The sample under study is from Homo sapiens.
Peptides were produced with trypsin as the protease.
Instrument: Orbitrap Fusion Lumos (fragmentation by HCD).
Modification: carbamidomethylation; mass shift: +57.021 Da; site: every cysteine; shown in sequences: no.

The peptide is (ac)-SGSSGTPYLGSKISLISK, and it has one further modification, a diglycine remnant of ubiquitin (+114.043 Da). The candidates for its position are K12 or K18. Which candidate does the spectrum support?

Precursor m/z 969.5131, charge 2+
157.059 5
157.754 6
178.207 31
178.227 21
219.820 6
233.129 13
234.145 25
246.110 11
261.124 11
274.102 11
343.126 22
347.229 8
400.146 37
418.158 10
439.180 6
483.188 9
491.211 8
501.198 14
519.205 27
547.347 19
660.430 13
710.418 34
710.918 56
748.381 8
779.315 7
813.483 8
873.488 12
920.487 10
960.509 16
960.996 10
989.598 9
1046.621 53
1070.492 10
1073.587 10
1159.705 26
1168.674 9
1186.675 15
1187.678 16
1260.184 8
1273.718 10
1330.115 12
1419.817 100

Site assignment: K12 ((ac)-SGSSGTPYLGSK(gg)ISLISK). Checked against y2 at 234.145, y5 at 547.347 and y6 at 660.430: K12 fits, no fit for K18.

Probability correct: 99%
Interpreted peaks:
int(PY-CO): 233.129
y2: 234.145
a3: 246.110
int(PY): 261.124
b3: 274.102
b4-H2O: 343.126
y3: 347.229
b5-H2O: 400.146
b5: 418.158
a6: 491.211
b6-H2O: 501.198
b6: 519.205
y5: 547.347
y6: 660.430
y12 2+: 710.418
y12 2+ iso1: 710.918
b8: 779.315
p-H2O 2+: 960.509
p-NH3 2+: 960.996
y8: 989.598
y9: 1046.621
y10: 1159.705
y12: 1419.817